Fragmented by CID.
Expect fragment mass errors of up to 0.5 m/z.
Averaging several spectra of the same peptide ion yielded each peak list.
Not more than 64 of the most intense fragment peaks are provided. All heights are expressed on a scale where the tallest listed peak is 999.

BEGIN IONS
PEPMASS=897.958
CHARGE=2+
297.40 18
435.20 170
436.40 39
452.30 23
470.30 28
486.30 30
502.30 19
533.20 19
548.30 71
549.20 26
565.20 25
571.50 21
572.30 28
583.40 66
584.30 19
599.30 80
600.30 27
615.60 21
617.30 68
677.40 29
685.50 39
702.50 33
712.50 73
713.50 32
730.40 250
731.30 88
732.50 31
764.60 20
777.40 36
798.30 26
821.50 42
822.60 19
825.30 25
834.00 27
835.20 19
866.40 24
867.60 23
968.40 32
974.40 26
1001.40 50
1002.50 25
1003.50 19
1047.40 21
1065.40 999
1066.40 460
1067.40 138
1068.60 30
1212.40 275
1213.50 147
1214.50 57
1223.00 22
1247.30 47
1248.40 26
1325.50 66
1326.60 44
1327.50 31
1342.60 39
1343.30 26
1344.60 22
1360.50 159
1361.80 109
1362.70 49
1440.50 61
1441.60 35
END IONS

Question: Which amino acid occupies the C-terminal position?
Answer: Arginine, R.

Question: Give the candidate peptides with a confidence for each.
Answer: GALLDLFPM[Oxidation]GSELPYR
Conf.: 99%

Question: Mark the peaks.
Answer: 435.20 -> y3, 436.40 -> y3 M+1, 452.30 -> b5-H2O, 470.30 -> b5, 548.30 -> y4, 549.20 -> y4 M+1, 565.20 -> b6-H2O, 583.40 -> b6, 584.30 -> b6 M+1, 677.40 -> y5, 730.40 -> b7, 731.30 -> b7 M+1, 777.40 -> y13++, 821.50 -> y7, 822.60 -> y7 M+1, 834.00 -> y14++, 968.40 -> y8, 974.40 -> b9, 1047.40 -> y9-H2O, 1065.40 -> y9, 1066.40 -> y9 M+1, 1212.40 -> y10, 1213.50 -> y10 M+1, 1325.50 -> y11, 1326.60 -> y11 M+1, 1342.60 -> b13-H2O, 1360.50 -> b13, 1440.50 -> y12, 1441.60 -> y12 M+1